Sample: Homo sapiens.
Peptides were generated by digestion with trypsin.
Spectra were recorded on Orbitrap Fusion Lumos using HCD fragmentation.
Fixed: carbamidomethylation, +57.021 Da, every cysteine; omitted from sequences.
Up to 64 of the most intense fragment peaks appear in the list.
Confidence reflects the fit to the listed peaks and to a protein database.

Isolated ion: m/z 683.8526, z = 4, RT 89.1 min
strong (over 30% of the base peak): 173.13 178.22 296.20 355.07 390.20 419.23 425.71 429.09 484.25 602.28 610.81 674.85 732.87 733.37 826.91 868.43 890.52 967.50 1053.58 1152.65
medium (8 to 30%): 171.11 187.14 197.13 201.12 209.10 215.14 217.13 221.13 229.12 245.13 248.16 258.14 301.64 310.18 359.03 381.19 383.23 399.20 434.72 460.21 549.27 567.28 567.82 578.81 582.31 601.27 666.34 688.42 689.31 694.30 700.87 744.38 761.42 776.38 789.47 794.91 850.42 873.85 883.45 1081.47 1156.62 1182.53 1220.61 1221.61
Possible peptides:
  AHATPAFTAVLTSPFPASGM(+15.99)PVKFDR, fair
  AHATPAFTAVLTSPFP(+15.99)ASGMPVKFDR, speculative
The doubt is over which residue is modified.
Species: Homo sapiens
Precursor neutral mass: 2731.381 Da
Explained peaks for the leading candidate:
209.10  b2
381.19  b4
390.20  b8-H2O++
399.20  b8++
419.23  int. FTAV
425.71  b9-H2O++
434.72  b9++
484.25  b10++
549.27  b6
578.81  y11-CH4SO++
582.31  b12-H2O++
610.81  y11++
700.87  y13-CH4SO++
732.87  y13++
733.37  y13++ isotope
744.38  y14-CH4SO++
761.42  y6
776.38  y14++
794.91  y15-CH4SO++
826.91  y15++
850.42  b9-H2O
868.43  b9
883.45  y16++
967.50  b10
1220.61  y11